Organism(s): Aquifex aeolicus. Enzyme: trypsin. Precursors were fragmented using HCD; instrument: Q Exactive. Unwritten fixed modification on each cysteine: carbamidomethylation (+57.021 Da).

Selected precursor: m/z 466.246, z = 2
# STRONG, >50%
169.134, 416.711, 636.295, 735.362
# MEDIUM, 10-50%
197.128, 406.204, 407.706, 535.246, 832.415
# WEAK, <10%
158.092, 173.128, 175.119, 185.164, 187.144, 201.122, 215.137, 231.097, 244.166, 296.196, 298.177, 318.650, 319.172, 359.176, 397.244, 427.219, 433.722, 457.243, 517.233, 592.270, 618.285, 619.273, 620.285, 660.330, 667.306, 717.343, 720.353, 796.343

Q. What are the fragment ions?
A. 175.119 y1 +R | 319.172 y3 +SG | 406.204 y4 +S | 535.246 y5 +E | 636.295 y6 +T | 318.650 y6++ | 735.362 y7 +V | 832.415 y8 +P | 416.711 y8++ | 197.128 b2 +VP | 296.196 b3 +V | 397.244 b4 +T | 158.092 y1-NH3 | 517.233 y5-H2O | 618.285 y6-H2O | 619.273 y6-NH3 | 359.176 y7-H2O++ | 407.706 y8-H2O++ | 169.134 a2 | 457.243 prec-H2O++ | 173.128 int VT-CO | 201.122 int VT | 231.097 int TE | 298.177 int PVT | 427.219 int PVTE

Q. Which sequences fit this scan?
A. VPVTESSGR
Match probability: 0.99